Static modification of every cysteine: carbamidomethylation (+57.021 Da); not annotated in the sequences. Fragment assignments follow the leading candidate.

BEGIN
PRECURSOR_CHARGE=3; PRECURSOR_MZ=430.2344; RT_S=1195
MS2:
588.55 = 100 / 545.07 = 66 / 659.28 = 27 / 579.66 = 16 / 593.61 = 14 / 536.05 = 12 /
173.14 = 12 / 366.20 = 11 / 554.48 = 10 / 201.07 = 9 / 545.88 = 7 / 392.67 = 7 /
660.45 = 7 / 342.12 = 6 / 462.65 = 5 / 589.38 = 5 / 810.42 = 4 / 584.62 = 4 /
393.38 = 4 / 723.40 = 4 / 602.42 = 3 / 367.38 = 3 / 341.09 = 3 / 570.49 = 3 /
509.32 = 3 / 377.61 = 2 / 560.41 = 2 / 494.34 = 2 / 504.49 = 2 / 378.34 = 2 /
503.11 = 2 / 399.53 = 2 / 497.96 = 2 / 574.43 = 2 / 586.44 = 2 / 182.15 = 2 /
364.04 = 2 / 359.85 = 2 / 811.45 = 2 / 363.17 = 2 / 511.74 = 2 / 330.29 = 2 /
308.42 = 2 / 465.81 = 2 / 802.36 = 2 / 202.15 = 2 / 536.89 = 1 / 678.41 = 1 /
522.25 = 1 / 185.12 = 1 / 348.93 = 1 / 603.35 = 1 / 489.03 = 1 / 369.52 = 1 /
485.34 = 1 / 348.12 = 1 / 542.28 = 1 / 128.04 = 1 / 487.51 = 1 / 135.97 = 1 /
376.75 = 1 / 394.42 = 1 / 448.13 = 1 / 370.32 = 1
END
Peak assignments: 366.20 = y3 +PSY | 503.11 = y4 +H | 602.42 = y5 +V | 509.32 = y9^2 | 545.07 = y10^2 +A | 588.55 = y11^2 +S | 201.07 = b2 +IS | 554.48 = b11^2 | 536.05 = y10-H2O^2 | 173.14 = a2 | 579.66 = y11-H2O^2 or y11-NH3^2 | 367.38 = y3+i | 603.35 = y5+i
What it could be:
* ISASKSIVHPSY: high
Theoretical neutral mass: 1287.6823 Da
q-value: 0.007
Protein: Serine protease 1 (PRSS1, P00760)
Location: 88-99
Protein's organism: Bos taurus
Order taken from the database: S4-I7, P10-S11

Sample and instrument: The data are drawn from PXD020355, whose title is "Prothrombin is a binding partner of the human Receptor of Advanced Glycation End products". Sample from Homo sapiens. Sample details: material: plasma; extract: pull-down eluate, SDS-PAGE gel band, trypsin and chymotrypsin in-gel digest; fraction: gel spot 35. Protein cleavage by chymotrypsin. The mass spectrometer used was LTQ Orbitrap, with CID as the fragmentation method. The fragment scans are low resolution (about ±0.5 m/z).